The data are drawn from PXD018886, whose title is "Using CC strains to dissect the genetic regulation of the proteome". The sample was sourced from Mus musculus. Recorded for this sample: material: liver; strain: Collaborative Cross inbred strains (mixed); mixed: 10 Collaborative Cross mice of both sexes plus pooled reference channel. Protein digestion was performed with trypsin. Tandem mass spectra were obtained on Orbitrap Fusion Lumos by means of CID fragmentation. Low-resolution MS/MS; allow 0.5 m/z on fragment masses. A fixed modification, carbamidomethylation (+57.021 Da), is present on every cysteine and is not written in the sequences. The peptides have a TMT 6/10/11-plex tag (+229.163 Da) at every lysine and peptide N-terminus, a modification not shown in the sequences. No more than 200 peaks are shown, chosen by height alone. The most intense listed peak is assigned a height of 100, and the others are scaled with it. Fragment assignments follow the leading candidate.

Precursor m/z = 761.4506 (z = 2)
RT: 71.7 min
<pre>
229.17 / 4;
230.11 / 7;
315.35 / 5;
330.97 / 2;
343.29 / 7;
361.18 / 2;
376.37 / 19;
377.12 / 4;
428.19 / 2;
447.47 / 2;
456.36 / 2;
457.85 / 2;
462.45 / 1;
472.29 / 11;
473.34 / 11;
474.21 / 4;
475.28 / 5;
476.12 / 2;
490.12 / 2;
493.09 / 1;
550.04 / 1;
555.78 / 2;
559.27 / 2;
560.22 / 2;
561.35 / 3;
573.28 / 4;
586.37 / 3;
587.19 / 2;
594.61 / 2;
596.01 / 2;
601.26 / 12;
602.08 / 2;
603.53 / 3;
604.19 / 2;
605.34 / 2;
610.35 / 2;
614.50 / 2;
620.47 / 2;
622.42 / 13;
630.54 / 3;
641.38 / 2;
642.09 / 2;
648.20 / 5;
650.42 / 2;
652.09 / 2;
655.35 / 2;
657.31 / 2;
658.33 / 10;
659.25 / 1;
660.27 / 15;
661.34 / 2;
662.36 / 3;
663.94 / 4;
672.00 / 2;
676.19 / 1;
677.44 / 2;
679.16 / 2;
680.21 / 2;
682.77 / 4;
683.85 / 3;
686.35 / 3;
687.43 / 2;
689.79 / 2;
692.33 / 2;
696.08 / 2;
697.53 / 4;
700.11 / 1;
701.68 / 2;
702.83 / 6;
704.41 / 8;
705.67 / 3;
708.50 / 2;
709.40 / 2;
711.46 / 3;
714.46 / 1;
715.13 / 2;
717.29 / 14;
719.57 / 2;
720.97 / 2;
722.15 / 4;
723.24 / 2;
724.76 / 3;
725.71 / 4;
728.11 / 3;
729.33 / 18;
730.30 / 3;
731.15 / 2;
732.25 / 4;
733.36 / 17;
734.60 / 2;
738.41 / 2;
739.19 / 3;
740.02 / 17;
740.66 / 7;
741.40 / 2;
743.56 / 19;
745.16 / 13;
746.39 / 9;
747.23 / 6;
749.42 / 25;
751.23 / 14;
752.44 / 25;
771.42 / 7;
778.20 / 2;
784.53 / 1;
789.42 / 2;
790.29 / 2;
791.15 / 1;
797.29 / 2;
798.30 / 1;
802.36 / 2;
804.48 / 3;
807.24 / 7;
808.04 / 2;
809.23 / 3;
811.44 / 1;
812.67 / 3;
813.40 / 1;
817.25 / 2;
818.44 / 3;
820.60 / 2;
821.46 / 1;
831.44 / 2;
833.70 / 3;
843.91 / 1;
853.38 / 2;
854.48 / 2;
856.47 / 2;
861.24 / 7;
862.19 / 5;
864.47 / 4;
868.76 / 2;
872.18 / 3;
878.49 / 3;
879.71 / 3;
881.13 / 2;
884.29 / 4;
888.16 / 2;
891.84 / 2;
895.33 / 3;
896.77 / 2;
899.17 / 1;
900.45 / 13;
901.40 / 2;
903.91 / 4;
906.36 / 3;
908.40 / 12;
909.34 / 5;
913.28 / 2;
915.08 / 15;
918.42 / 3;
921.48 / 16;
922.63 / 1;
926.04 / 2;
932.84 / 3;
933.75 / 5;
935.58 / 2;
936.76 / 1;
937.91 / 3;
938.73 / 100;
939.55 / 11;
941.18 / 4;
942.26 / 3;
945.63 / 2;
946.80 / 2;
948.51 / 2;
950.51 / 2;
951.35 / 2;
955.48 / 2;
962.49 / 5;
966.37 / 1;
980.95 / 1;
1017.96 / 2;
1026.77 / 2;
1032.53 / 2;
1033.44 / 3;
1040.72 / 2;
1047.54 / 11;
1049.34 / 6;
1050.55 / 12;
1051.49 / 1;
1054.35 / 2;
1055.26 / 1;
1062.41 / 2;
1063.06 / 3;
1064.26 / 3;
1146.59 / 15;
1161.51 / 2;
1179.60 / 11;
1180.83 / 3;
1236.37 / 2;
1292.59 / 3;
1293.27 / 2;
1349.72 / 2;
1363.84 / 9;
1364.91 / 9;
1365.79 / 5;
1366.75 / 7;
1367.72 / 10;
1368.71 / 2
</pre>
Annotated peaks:
475.28  y2 +VK
622.42  y3 +F
864.47  y5 +IE
921.48  y6 +G
1050.55  y7 +E
1179.60  y8 +E
343.29  b1 +I
472.29  b2 +E
601.26  b3 +E
658.33  b4 +G
771.42  b5 +I
900.45  b6 +E
1047.54  b7 +F
1146.59  b8 +V
605.34  y3-NH3
733.36  y4-H2O
1032.53  y7-H2O
573.28  a3
376.37  y1 or y4²⁺
752.44  precursor-H2O²⁺
602.08  b3+i
659.25  b4+i
901.40  b6+i
922.63  y6+i
1051.49  y7+i
Peptide matches:
* IEEGIEFVK - 99%
Modified residues: only the fixed ones
Elemental formula: C65[13C]8H118N12[15N]2O20
Theoretical neutral mass: 1520.8856 Da
Mass error: +0.7 ppm
Intensity explained: 23%
Neutral mass: 1520.887 Da
Order not fixed by the main ion series: none